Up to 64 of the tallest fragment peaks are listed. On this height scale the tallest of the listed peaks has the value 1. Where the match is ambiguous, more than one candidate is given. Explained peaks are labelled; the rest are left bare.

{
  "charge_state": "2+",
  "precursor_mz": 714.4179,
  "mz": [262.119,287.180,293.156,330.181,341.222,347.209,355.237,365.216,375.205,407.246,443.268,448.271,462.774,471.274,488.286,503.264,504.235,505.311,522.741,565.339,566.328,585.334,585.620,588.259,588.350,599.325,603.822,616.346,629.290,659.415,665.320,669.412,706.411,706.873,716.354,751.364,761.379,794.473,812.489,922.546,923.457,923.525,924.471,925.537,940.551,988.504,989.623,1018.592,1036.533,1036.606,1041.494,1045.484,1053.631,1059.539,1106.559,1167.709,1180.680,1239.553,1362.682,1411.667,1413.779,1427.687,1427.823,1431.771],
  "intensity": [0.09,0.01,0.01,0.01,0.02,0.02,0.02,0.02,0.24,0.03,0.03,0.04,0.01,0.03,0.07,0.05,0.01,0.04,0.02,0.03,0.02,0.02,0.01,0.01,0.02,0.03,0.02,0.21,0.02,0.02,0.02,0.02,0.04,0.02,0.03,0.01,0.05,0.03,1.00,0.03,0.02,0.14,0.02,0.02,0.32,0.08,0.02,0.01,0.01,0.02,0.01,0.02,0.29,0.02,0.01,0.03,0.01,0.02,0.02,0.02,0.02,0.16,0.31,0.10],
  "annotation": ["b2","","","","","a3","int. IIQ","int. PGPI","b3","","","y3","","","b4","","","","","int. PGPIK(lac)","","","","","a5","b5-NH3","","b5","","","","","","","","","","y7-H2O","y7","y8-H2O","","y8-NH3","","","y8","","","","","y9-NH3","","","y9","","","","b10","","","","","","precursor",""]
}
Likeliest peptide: FNIIQPGPIK(lac)TK
Probability correct: 0.75
Neutral mass: 1426.821 Da

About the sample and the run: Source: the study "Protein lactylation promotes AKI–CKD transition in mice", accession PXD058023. Sampled organism(s): Mus musculus. Sample conditions: material: kidney. The proteins had been digested by trypsin. Spectrometer: timsTOF Pro. Where isotope peaks gave a fragment's charge, it was converted to its singly charged m/z.